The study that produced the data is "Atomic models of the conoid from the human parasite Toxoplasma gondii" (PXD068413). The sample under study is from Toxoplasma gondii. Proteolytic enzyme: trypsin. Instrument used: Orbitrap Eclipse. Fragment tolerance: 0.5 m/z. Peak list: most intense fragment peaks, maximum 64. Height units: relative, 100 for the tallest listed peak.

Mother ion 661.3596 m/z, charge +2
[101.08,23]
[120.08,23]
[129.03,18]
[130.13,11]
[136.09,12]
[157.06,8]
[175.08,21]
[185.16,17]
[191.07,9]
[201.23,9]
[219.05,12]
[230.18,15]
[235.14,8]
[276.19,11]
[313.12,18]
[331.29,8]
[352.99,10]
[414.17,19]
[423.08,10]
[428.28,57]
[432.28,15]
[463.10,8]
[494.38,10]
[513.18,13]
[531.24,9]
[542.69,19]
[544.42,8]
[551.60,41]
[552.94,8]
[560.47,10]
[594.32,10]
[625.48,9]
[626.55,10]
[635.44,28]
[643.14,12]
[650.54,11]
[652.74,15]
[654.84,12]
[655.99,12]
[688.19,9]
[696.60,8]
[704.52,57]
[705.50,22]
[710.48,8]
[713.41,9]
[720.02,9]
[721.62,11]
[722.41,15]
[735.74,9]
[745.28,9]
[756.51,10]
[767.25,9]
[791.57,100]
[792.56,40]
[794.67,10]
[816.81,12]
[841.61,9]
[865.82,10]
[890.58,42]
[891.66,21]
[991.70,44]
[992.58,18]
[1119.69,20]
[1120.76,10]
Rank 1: TTQTVSPLAFTR
Match probability: 99%
PTMs: none
Elemental formula: C58H96N16O19
Monoisotopic mass: 1320.7038 Da
Mass error: +0.7 ppm
Bonds covered: 7 of 11
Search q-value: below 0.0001
Protein's organism: Toxoplasma gondii
Matched peaks: 120.08 -> immonium F, 175.08 -> a2 or y1, 185.16 -> b2-18, 276.19 -> y2, 313.12 -> b3-18, 331.29 -> b3, 352.99 -> y6^2+, 414.17 -> b4-18, 432.28 -> b4, 494.38 -> y4, 531.24 -> b5, 551.60 -> y10-18^2+, 560.47 -> y10^2+, 704.52 -> y6, 705.50 -> y6 13C, 791.57 -> y7, 792.56 -> y7 13C, 890.58 -> y8, 891.66 -> y8 13C, 991.70 -> y9, 992.58 -> y9 13C, 1119.69 -> y10, 1120.76 -> y10 13C